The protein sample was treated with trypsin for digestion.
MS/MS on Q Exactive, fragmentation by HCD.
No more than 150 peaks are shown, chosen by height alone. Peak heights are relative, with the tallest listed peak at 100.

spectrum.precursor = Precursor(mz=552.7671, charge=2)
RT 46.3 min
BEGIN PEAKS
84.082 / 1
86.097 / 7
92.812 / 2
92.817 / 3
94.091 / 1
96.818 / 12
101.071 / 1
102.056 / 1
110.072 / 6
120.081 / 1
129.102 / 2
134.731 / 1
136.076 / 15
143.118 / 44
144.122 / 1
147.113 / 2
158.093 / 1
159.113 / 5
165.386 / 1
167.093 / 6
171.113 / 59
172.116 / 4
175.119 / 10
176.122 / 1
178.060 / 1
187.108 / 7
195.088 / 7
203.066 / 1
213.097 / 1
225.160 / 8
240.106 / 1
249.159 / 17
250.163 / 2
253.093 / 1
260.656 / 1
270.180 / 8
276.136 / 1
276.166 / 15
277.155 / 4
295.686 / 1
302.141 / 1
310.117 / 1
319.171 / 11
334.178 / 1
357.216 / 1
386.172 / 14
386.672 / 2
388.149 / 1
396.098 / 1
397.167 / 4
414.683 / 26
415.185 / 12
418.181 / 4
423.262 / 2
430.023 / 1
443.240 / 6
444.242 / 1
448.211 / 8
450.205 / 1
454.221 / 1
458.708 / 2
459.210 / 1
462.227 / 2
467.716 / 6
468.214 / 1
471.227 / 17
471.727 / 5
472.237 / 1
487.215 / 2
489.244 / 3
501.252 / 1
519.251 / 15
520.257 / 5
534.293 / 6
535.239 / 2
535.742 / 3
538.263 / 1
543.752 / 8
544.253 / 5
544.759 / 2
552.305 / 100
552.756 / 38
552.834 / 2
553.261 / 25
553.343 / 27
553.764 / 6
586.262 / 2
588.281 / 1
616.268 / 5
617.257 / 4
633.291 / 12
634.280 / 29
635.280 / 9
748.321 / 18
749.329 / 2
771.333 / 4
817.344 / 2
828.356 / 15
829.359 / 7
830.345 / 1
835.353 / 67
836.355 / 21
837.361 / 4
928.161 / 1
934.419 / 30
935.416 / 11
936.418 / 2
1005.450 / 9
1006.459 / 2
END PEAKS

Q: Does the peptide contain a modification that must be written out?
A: Yes. The peptide carries the following: deamidation on Q8.

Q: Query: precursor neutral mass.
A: 1103.520 Da, found by subtracting 1.00728 from the m/z and multiplying the difference by 2.

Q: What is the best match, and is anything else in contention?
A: {"VAVSDNAQ[Deamidated]GSR": "99%"}

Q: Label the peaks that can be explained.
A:
m/z 835.353: y_8
m/z 171.113: b_2
m/z 143.118: a_2
m/z 934.419: y_9
m/z 836.355: y_8 isotope
m/z 748.321: y_7
m/z 519.251: y_5
m/z 633.291: y_6
m/z 319.171: y_3
m/z 935.416: y_9 isotope
m/z 175.119: y_1
m/z 1005.450: y_10
m/z 543.752: p-H2O 2+
m/z 270.180: b_3
m/z 448.211: y_4
m/z 187.108: int VS
m/z 467.716: y_9 2+
m/z 159.113: int VS-CO
m/z 616.268: y_6-NH3
m/z 544.253: p-H2O 2+ isotope
m/z 520.257: y_5 isotope
m/z 837.361: y_8 2nd isotope
m/z 418.181: y_8 2+
m/z 172.116: b_2 isotope
m/z 936.418: y_9 2nd isotope
m/z 1006.459: y_10 isotope
m/z 749.329: y_7 isotope
m/z 817.344: y_8-H2O
m/z 458.708: y_9-H2O 2+
m/z 544.759: p-H2O 2+ 2nd isotope
m/z 357.216: b_4
m/z 144.122: a_2 isotope
m/z 158.093: y_1-NH3
m/z 468.214: y_9 2+ isotope
m/z 459.210: y_9-H2O 2+ isotope
m/z 472.237: b_5
m/z 176.122: y_1 isotope
m/z 444.242: a_5
m/z 454.221: b_5-H2O
m/z 203.066: int SD
m/z 302.141: y_3-NH3

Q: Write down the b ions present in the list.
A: b2, b3, b4 and b5.

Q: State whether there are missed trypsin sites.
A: There are none.